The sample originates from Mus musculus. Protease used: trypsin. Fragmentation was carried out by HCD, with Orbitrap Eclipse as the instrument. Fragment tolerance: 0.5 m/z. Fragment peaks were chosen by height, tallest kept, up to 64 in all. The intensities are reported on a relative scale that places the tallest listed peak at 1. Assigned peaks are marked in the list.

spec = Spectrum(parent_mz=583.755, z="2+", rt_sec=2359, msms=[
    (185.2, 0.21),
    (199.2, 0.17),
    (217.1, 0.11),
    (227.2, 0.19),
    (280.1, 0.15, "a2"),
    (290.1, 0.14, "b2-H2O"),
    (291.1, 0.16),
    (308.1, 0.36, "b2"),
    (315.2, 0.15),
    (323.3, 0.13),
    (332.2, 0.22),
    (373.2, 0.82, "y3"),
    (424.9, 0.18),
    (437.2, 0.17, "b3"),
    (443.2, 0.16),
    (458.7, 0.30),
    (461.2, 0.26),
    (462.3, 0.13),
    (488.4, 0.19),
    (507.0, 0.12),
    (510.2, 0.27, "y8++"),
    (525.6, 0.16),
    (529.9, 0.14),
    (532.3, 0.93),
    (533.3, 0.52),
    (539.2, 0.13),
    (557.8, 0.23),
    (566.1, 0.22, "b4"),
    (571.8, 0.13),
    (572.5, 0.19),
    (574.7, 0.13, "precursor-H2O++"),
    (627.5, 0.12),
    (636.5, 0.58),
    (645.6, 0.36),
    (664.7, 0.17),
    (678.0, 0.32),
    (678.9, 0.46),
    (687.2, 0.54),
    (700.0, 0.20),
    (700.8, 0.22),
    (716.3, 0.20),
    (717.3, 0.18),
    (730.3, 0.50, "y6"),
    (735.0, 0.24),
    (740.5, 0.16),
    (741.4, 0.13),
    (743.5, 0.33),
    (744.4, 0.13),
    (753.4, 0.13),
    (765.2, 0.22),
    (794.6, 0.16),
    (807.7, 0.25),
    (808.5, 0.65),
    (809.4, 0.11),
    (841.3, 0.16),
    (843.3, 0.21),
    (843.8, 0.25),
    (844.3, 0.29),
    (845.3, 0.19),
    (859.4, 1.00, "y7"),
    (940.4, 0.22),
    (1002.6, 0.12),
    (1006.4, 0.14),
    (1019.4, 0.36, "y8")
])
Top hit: FC(+57.02)EELDPEK, near certain, 99%
PTMs: carbamidomethylation on C2
Calculated monoisotopic mass: 1165.4961 Da
Matched intensity: 25%
Bond coverage: 5 of 8
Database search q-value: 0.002
Protein: Histone PARylation factor 1 (Hpf1, Q8CFE2)
Taxon: Mus musculus
Residues whose order the peaks leave open: L5-D6, P7-K9